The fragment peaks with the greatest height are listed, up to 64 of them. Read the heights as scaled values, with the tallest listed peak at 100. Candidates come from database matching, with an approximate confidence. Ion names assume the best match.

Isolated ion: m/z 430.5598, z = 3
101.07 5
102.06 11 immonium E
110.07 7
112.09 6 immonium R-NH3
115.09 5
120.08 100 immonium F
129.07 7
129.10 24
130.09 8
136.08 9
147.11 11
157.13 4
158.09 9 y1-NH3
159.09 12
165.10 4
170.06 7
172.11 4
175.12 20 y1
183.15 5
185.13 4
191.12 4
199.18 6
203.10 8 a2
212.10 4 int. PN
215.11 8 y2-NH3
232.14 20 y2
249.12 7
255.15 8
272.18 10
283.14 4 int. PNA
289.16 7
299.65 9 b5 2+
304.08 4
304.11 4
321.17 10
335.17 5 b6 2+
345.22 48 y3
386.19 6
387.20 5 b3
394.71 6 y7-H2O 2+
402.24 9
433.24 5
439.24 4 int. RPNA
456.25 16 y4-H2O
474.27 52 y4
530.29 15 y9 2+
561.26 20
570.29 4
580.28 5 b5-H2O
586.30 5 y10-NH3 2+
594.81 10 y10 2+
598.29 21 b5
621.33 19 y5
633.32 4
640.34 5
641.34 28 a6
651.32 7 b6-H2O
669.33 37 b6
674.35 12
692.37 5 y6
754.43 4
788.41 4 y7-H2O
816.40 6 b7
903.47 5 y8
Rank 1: TERPNAFELGR
Reliability: 99%
Modified residues: none | Calculated monoisotopic mass: 1288.6524 Da | Precursor mass error: +4.0 ppm | Explained intensity: 67% | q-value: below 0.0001 | Stretches of unproven order: P4-N5

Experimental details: This one is from Maribacter sp. MAR_2009_72. The sample: strain: MAR_2009_72 (DSM 29384); material: cells; medium: HaHa_100V with 0.3 g/L casamino acids; treatment: galactose; dose: 2 g/L; time: harvest at OD600 0.25. The enzyme used for digestion was trypsin. Data were collected with HCD fragmentation on Q Exactive HF.